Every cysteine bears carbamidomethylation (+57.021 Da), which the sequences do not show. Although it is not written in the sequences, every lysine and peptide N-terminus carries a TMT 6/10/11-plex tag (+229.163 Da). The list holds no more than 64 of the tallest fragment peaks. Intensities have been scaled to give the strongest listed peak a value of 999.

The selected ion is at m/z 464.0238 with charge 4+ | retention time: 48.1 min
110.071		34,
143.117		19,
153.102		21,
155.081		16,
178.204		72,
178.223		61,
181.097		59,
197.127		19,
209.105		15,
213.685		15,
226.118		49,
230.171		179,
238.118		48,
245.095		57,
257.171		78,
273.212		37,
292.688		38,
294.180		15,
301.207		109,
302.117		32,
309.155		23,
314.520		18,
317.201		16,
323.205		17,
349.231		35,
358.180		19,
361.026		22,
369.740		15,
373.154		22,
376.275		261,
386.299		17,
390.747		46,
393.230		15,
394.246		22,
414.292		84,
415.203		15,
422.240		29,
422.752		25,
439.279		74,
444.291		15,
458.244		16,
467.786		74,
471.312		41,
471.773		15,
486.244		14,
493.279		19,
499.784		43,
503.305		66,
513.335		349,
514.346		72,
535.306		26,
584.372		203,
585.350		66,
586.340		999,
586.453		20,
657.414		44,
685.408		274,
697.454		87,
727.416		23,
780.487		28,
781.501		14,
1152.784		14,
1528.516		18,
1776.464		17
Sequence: AIGDVVAGPM[+15.9949]LAHK 0.98
Mods: oxidation on M10; Theoretical neutral mass: 1852.0646 Da; Matched intensity: 79%; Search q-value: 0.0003; Protein: Dihydrolipoyl dehydrogenase, mitochondrial (Dld, O08749); Residues: 352-365; Species: Mus musculus; Precursor neutral mass: 1852.066 Da
Marked peaks: b4+ at 586.340, y2+ at 513.335, b5+ at 685.408, y1+ at 376.275, y3+ at 584.372, intact tag at 230.171, b1+ at 301.207, y4+ at 697.454, b2+ at 414.292, y2++ at 257.171, y7-CH4SO++ at 467.786, y8-CH4SO++ at 503.305, internal PM[+15.9949] at 245.095, internal AGP at 226.118, y5-CH4SO++ at 390.747, a5+ at 657.414, y7++ at 499.784, b3+ at 471.312, y3++ at 292.688, a1+ at 273.212, y4++ at 349.231, imm H at 110.071, internal GPM[+15.9949] at 302.117, y5-CH4SO+ at 780.487, y8++ at 535.306, y5++ at 422.752, internal AGPM[+15.9949] at 373.154, internal PM[+15.9949]L at 358.180, y6+++ at 314.520, a2+ at 386.299, internal GP at 155.081, internal GPM[+15.9949]L at 415.203, internal AH at 209.105

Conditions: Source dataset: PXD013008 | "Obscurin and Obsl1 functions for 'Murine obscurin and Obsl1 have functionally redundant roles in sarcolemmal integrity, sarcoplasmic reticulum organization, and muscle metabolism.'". Taxon: Mus musculus. Conditions of this sample: run type: fraction series; material: tibialis anterior muscle. Enzyme used for proteolysis: trypsin. The spectra come from LTQ Orbitrap Elite, and fragmentation was by HCD.